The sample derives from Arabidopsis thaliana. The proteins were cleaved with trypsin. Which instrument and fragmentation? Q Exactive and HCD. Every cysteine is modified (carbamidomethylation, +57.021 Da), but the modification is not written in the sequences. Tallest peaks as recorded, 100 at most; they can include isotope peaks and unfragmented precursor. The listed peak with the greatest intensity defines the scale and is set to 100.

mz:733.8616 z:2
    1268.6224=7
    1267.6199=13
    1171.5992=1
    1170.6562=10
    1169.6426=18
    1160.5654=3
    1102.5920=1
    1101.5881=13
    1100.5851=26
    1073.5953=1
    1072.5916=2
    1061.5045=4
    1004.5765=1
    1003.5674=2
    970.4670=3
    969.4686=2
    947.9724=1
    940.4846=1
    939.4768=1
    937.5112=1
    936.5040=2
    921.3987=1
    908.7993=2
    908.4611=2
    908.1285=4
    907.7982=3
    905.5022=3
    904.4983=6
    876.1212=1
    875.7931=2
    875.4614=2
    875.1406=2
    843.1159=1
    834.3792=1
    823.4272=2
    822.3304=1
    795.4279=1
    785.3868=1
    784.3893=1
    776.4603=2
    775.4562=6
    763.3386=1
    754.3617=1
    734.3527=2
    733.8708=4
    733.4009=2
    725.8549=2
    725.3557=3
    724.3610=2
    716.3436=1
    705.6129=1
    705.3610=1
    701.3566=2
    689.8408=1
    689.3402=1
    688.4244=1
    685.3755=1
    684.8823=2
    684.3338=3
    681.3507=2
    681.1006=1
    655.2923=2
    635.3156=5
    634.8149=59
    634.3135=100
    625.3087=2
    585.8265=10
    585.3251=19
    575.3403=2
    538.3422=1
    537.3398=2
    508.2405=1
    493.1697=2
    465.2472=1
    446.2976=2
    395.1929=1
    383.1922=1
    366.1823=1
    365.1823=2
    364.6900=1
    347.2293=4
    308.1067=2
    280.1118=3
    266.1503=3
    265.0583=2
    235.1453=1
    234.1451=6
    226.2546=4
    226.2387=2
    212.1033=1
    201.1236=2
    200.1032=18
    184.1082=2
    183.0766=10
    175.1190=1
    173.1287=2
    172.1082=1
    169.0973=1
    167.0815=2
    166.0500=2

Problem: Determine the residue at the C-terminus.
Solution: It is lysine (K).

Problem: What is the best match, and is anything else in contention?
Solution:
1. AQPS(+79.97)VESLEVLSK | secure

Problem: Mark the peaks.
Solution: 172.11 (a2) | 173.13 (int(SL-CO)) | 183.08 (b2-NH3) | 200.10 (b2) | 201.12 (int(SL)) | 234.15 (y2) | 265.06 (int(PS(+79.97))) | 347.23 (y3) | 446.30 (y4) | 465.25 (b5-H3PO4) | 493.17 (int(PS(+79.97)VE)) | 575.34 (y5) | 585.33 (y11-H3PO4++) | 585.83 (y11-H3PO4++ iso1) | 625.31 (y11-H2O++) | 634.31 (y11++) | 634.81 (y11++ iso1) | 635.32 (y11++ iso2) | 688.42 (y6) | 689.34 (y12-H2O++) | 689.84 (y12-H2O++ iso1) | 775.46 (y7) | 776.46 (y7 iso1) | 904.50 (y8) | 905.50 (y8 iso1) | 1003.57 (y9) | 1004.58 (y9 iso1) | 1072.59 (y10-H3PO4) | 1073.60 (y10-H3PO4 iso1) | 1169.64 (y11-H3PO4) | 1170.66 (y11-H3PO4 iso1) | 1267.62 (y11) | 1268.62 (y11 iso1)